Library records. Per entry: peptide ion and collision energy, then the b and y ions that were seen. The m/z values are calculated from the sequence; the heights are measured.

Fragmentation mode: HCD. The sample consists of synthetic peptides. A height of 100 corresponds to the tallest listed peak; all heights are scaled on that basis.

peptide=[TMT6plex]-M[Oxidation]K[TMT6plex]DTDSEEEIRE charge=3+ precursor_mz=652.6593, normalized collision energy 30
148.060	4	y1
304.162	4	y2
367.735	4	b2²⁺
377.206	3	b1
417.246	100	y3
425.249	69	b3²⁺
475.773	5	b4²⁺
533.286	66	b5²⁺
546.288	11	y4
576.802	5	b6²⁺
641.323	23	b7²⁺
675.331	13	y5
705.845	23	b8²⁺
770.366	70	b9²⁺
790.386	8	y11²⁺
804.373	4	y6
826.908	6	b10²⁺
891.405	37	y7
1006.432	4	y8
1107.480	18	y9

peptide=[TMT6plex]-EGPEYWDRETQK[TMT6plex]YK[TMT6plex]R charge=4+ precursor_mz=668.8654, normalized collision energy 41
175.119	93	y1
359.213	60	b1
416.234	55	b2
427.940	5	y6³⁺
470.954	12	y7³⁺
513.287	11	b3
522.988	62	y8³⁺
590.882	6	y5²⁺
631.804	12	b8²⁺
641.406	20	y6²⁺
642.330	100	b4
677.711	37	y11³⁺
705.927	40	y7²⁺
772.083	43	y14³⁺
783.978	10	y8²⁺
805.393	34	b5
833.448	79	b14³⁺
991.472	7	b6
1071.039	8	b13²⁺
1080.584	11	y12²⁺
1106.499	26	b7

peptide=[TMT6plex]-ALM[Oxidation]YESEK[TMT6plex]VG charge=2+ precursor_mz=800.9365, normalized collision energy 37
301.207	100	b1
414.291	66	b2
532.366	37	y3
561.327	12	b3
661.408	20	y4
713.886	15	b8²⁺
724.390	5	b4
748.440	43	y5
763.420	6	b9²⁺
853.433	7	b5
877.483	24	y6
940.465	2	b6
1040.546	28	y7
1069.507	4	b7
1187.582	3	y8
1300.666	3	y9

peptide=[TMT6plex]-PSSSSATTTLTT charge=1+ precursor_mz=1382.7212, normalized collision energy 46
414.255	88	b2
501.287	81	b3
588.319	96	b4
675.351	100	b5
746.388	52	b6
847.436	25	b7

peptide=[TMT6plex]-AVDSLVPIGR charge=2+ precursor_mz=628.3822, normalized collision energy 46
175.119	51	y1
232.140	15	y2
301.207	44	b1
345.224	3	y3
400.276	17	b2
442.277	51	y4
515.303	78	b3
541.346	10	y5
602.335	100	b4
654.430	5	y6
715.419	55	b5
741.462	53	y7
814.487	15	b6
856.489	6	y8
955.557	4	y9

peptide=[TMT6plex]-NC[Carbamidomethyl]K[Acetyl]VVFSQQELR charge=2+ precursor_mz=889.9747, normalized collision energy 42
175.119	89	y1
288.203	76	y2
344.213	49	b1
417.246	8	y3
504.244	40	b2
545.304	7	y4
673.363	14	y5
674.349	100	b3
760.395	16	y6
773.418	91	b4
872.486	56	b5
907.463	17	y7
1006.532	21	y8
1019.555	13	b6
1105.600	17	y9
1106.587	11	b7
1275.706	9	y10
1435.736	5	y11
1604.830	6	b11

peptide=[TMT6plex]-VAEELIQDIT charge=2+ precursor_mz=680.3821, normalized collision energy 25
120.066	2	y1
233.150	10	y2
329.239	2	b1
348.177	3	y3
400.276	2	b2
476.235	7	y4
529.318	4	b3
658.361	21	b4
771.445	96	b5
884.529	100	b6
1012.588	16	b7
1127.615	56	b8

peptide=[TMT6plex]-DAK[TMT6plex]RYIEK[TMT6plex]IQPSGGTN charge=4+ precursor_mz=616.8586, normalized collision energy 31
133.061	90	y1
234.108	29	y2
310.536	4	b4³⁺
345.197	8	b1
348.151	4	y4
445.599	3	b7³⁺
532.236	19	y6
564.685	5	b8³⁺
602.380	15	b9³⁺
645.066	100	b10³⁺
706.428	34	b12³⁺
707.412	16	y15³⁺
725.435	31	b13³⁺
744.442	91	b14³⁺
778.125	86	b15³⁺